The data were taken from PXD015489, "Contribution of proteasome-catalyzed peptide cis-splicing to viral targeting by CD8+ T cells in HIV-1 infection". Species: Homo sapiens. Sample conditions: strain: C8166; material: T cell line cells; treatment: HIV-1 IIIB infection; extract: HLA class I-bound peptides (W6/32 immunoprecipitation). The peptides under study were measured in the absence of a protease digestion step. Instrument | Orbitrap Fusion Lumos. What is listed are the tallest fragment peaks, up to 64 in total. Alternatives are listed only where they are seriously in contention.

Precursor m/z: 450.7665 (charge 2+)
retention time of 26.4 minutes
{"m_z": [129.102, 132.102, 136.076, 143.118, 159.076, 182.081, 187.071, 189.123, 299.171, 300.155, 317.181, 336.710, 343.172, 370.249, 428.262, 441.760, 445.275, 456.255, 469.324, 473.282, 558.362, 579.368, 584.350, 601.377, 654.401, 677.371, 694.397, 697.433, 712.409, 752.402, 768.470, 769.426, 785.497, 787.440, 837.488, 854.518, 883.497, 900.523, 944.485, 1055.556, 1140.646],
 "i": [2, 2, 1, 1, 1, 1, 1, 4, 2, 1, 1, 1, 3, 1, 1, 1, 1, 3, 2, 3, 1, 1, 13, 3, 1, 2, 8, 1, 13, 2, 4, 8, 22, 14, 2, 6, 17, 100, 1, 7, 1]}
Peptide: DARIKQGL
Conf.: 0.99
Modifications: none
Formula: C38H69N13O12
Precursor error: -0.5 ppm
Explained intensity: 75%
Bonds covered: 7 of 7
Protein's organism: Homo sapiens
Interpreted peaks: 900.52 = parent, 785.50 = y7, 584.35 = b5, 712.41 = b6, 769.43 = b7, 694.40 = b6-H2O, 768.47 = y7-NH3, 189.12 = y2, 456.26 = b4, 343.17 = b3, 299.17 = y3-H2O, 469.32 = int(ARIK), 752.40 = b7-NH3, 132.10 = y1, 445.28 = y4, 159.08 = a2, 317.18 = y3, 441.76 = parent-H2O++, 697.43 = y6-NH3, 187.07 = b2, 558.36 = y5, 428.26 = a4, 300.16 = y3-NH3